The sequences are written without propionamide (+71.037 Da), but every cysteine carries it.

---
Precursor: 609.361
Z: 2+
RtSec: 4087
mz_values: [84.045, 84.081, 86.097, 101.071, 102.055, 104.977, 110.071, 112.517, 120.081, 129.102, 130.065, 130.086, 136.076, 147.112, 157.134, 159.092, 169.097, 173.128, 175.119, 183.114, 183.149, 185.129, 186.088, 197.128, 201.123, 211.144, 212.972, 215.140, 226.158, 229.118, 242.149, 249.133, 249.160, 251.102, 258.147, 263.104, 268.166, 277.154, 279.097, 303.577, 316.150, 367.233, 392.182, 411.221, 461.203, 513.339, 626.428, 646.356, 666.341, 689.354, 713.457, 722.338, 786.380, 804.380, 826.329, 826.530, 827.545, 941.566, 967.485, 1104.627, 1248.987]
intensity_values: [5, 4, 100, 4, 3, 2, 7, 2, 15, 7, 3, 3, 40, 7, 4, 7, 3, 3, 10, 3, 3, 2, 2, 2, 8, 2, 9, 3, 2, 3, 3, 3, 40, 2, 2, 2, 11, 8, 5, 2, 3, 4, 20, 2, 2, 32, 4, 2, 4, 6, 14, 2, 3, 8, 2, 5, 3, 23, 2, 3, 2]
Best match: IYDLSIPAVVK
Certainty: high, 99%
Modifications: none | Molecular formula: C58H96N12O16 | Calculated mass: 1216.7067 Da | Matched intensity: 73% | From protein: NCK adaptor protein 2 (NCK2, F6QSD9) | Position in protein: 135-145 | Organism: Bos taurus
Fragment ions: imm(K-NH3) at 84.081, imm(L/I) at 86.097, y1-H2O at 129.102, y1-NH3 at 130.086, imm(Y) at 136.076, y1 at 147.112, internal PA at 169.097, internal LS-CO at 173.128, internal LS-H2O at 183.114, internal IP-CO at 183.149, internal LS at 201.123, internal IP at 211.144, internal DL at 229.118, a2 at 249.160, internal YD-CO at 251.102, internal PAV at 268.166, b2 at 277.154, internal YD at 279.097, internal DLS at 316.150, internal PAVV at 367.233, b3 at 392.182, y5 at 513.339, y6 at 626.428, y7 at 713.457, y8 at 826.530, y9 at 941.566, y10 at 1104.627

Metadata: Sample organism: Bos taurus. Sample details: strain: German Holstein; material: kidney cortex and medulla; medium: total mixed ration, 15% crude protein. The sample was digested using trypsin. Instrument = Q Exactive HF.